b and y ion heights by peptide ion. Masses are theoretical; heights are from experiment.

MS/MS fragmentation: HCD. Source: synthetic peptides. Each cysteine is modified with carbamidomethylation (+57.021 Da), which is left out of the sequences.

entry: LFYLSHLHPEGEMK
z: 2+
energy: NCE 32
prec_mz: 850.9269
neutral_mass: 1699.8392
MZ: [1164.547,1077.515,1011.541,940.456,874.482,827.372,794.385,761.398,720.851,712.354,690.313,639.319,582.777,464.217,424.223,278.153,261.160,147.113]
I: [2900,2200,2000,1400,2200,3401,1400,1801,2500,1700,10000,1600,1400,1899,4299,3501,7798,2900]
label: ["y10","y9","b8","y8","b7","y7","y13 2+","b6","y12 2+","b12 2+","y6","y11 2+","y10 2+","y4","b3","y2","b2","y1"]

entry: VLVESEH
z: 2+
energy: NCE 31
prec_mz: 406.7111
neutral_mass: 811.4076
MZ: [713.346,600.262,501.194,372.151,300.635,285.119,213.160,156.077]
I: [1801,6099,3301,3999,200,1300,3401,10000]
label: ["y6","y5","y4","y3","y5 2+","y2","b2","y1"]

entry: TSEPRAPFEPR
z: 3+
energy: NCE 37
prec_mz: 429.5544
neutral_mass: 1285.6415
MZ: [886.442,716.373,645.336,593.304,549.788,548.283,485.267,436.741,401.214,323.171,272.172,189.087,175.119]
I: [500,1100,1400,1200,300,400,5000,100,200,200,10000,1200,2200]
label: ["b8","y6","y5","y10 2+","y9 2+","y4","y8 2+","y7 2+","y3","y5 2+","y2","b2","y1"]

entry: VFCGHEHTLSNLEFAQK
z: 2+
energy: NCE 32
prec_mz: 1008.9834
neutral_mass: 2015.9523
MZ: [1742.796,1671.758,1524.690,1416.712,1395.647,1287.669,1282.563,1168.520,1081.488,1049.563,968.404,936.479,885.915,871.901,867.357,836.383,805.900,777.389,762.849,735.404,730.298,698.327,641.785,622.320,601.255,584.764,493.277,346.208,275.171,247.144,147.113]
I: [2100,1899,5000,2400,3000,4199,3501,1200,3301,1200,3000,2800,2700,2000,4199,3401,1400,1801,10000,1200,6299,6602,7300,3101,2700,1801,8599,7002,4700,1300,3000]
label: ["b15","b14","b13","y12","b12","y11","b11","b10","b9","y9","b8","y8","y15 2+","b15 2+","b7","b14 2+","y14 2+","y13 2+","b13 2+","y6","b6","b12 2+","b11 2+","y5","b5","b10 2+","y4","y3","y2","b2","y1"]

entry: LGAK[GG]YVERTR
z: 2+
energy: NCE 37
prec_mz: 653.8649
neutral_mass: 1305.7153
MZ: [823.442,660.379,597.323,568.812,533.294,484.288,432.268,276.167,175.119,171.113]
I: [5801,5400,9502,7798,7402,3899,5098,6201,10000,7300]
label: ["y6","y5","y9 2+","y8 2+","y7 2+","b4","y3","y2","y1","b2"]

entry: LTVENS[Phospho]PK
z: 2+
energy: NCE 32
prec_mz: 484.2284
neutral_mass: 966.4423
MZ: [854.366,753.318,654.249,525.207,427.686,411.164,377.163,244.166,215.139,147.113]
I: [6001,10000,2800,1700,200,500,400,3201,4099,600]
label: ["y7","y6","y5","y4","y7 2+","y3","y6 2+","y2","b2","y1"]

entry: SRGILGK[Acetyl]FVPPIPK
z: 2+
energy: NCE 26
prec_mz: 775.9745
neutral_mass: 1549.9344
MZ: [1307.809,1137.703,1097.647,1024.619,1000.594,901.525,754.457,702.922,654.395,650.424,597.853,551.355,549.327,500.801,454.302,451.266,377.732,244.166,147.113]
I: [10000,100,300,200,7002,600,400,200,800,200,1000,4800,1500,600,300,200,100,9800,400]
label: ["y12","y10","b10","y9","b9","b8","b7","b13 2+","b12 2+","y6","b11 2+","y5","b10 2+","b9 2+","y4","b8 2+","b7 2+","y2","y1"]

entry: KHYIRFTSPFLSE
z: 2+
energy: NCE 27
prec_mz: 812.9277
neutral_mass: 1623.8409
MZ: [1496.753,1390.763,1359.694,1277.679,1196.631,1083.547,1033.558,946.526,845.478,748.880,739.401,698.410,695.885,680.351,679.330,639.343,592.298,565.809,542.309,517.283,429.224,348.177,266.161,235.092,148.060]
I: [200,500,2300,1200,1000,700,1600,900,300,6099,4500,600,10000,300,900,5898,3101,1100,500,700,900,1000,2800,4099,900]
label: ["y12","b11","y11","b10","y10","y9","b8","b7","b6","y12 2+","b12 2+","b5","b11 2+","y11 2+","y6","b10 2+","y5","b9 2+","b4","b8 2+","b3","y3","b2","y2","y1"]

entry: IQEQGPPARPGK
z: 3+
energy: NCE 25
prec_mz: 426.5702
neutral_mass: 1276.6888
MZ: [907.511,779.452,722.431,625.378,582.810,566.299,556.273,537.788,528.325,518.780,499.251,457.288,454.259,390.230,371.193,361.719,313.193,301.187,242.150,147.113]
I: [513,4102,2307,8076,7690,513,2051,385,1154,10000,256,769,1923,4358,897,4487,641,1794,5259,385]
label: ["y9","y8","y7","y6","y11 2+","b11 2+","b5","b10 2+","y5","y10 2+","b4","y4","y9 2+","y8 2+","b3","y7 2+","y6 2+","y3","b2","y1"]

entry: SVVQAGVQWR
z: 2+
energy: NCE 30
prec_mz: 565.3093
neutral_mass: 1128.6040
MZ: [943.511,844.442,716.384,645.347,641.362,588.325,489.257,485.272,472.259,422.725,361.198,286.176,187.108,175.119]
I: [3701,6699,10000,6299,400,700,1700,400,500,500,1000,1300,5000,700]
label: ["y8","y7","y6","y5","b7","y4","y3","b5","y8 2+","y7 2+","y2","b3","b2","y1"]

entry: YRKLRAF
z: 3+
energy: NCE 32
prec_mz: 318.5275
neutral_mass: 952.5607
MZ: [634.404,561.351,506.309,448.267,395.756,393.224,359.230,320.172,281.179,237.123,166.086]
I: [1801,1000,8398,3899,6499,10000,6401,4099,500,900,5498]
label: ["y5","b4","y4","b3","y6 2+","y3","b5 2+","b2","b4 2+","y2","y1"]

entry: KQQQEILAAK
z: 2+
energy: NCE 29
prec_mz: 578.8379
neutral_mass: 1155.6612
MZ: [1028.573,1010.563,939.526,900.515,868.489,772.456,755.405,644.398,642.321,505.785,402.271,289.187,257.161,218.150,147.113]
I: [7452,4511,4119,7845,1961,1961,3726,1177,981,3922,3726,4708,1373,6082,10000]
label: ["y9","b9","b8","y8","b7","y7","b6","y6","b5","b9 2+","y4","y3","b2","y2","y1"]